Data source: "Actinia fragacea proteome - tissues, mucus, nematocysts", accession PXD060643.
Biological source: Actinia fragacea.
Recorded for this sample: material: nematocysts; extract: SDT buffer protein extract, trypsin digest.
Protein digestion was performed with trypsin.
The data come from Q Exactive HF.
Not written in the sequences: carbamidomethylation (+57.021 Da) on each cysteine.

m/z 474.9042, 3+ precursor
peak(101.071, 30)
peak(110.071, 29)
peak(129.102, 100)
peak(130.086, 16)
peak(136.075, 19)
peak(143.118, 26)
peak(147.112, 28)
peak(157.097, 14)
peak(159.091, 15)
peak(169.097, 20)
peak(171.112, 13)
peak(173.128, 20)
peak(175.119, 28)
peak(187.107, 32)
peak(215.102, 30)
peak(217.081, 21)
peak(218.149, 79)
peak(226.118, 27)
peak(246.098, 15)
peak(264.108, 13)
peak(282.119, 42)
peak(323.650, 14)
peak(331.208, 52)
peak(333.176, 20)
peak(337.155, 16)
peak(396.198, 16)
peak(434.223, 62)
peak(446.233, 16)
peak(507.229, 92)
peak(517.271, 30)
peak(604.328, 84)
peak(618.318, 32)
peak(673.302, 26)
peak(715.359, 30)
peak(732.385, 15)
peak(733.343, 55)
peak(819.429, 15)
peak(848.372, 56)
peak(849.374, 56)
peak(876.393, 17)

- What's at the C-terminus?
  That is lysine (K).

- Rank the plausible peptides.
  GSHPQPSQGITDAK [99%]

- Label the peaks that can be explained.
  immonium Q 101.071, immonium H 110.071, y1-H2O+ 129.102, y1-NH3+ 130.086, int GI-CO 143.118, y1+ 147.112, int GI 171.112, int TD 217.081, y2+ 218.149, int PQ 226.118, b3-H2O+ 264.108, b3+ 282.119, y3+ 333.176, b7-H2O++ 337.155, y4+ 434.223, b5+ 507.229, y6+ 604.328, b7-H2O+ 673.302, y7-NH3+ 715.359, y7+ 732.385, b9+ 876.393
Looks chimeric with: VDDTADGVR, 2+, precursor 474.23. Ions: y1+ 175.119, b2+ 215.102, y3+ 331.208, y4+ 446.233, y5+ 517.271, y6+ 618.318, y7+ 733.343, y8+ 848.372